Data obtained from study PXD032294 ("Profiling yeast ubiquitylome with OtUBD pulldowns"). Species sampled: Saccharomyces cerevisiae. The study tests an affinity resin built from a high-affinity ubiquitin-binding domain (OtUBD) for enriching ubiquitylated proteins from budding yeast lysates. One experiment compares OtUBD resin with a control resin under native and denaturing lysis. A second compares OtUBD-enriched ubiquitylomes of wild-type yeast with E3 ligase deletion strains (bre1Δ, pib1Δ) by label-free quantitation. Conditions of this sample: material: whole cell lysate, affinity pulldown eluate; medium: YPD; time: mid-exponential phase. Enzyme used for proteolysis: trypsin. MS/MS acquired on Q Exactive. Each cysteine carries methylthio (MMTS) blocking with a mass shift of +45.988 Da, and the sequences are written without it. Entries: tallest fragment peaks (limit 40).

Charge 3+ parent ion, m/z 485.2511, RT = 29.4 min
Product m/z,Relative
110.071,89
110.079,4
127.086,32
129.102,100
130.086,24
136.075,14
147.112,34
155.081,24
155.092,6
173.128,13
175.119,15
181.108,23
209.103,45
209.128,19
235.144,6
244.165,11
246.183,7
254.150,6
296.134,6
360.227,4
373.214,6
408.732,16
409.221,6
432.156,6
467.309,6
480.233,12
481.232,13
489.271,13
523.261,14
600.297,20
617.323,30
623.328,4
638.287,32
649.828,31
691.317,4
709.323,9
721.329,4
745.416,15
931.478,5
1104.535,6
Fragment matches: {"147.11": "y1 +K", "246.18": "y2 +V", "360.23": "y3 +N", "489.27": "y4 +E", "617.32": "y5 +Q", "745.42": "y6 +K", "373.21": "y6²⁺", "408.73": "y7²⁺ +A", "931.48": "y8 +D", "623.33": "y11²⁺ +SIN", "209.10": "b2 +HA", "296.13": "b3 +S", "409.22": "b4 +I", "523.26": "b5 +N", "638.29": "b6 +D", "709.32": "b7 +A", "129.10": "y1-H2O", "130.09": "y1-NH3", "600.30": "y5-NH3", "649.83": "y12-H2O²⁺", "691.32": "b7-H2O", "181.11": "a2", "110.07": "imm. H"}
Suggested sequence: HASINDAKQENVK
ID confidence: secure, 99%
Mods: none
Molecular formula: C60H100N20O22
Matched intensity: 73%
Bond coverage: 11 of 12
Species: Saccharomyces cerevisiae
Precursor neutral mass: 1452.731 Da
Residues whose order the peaks leave open: H1-A2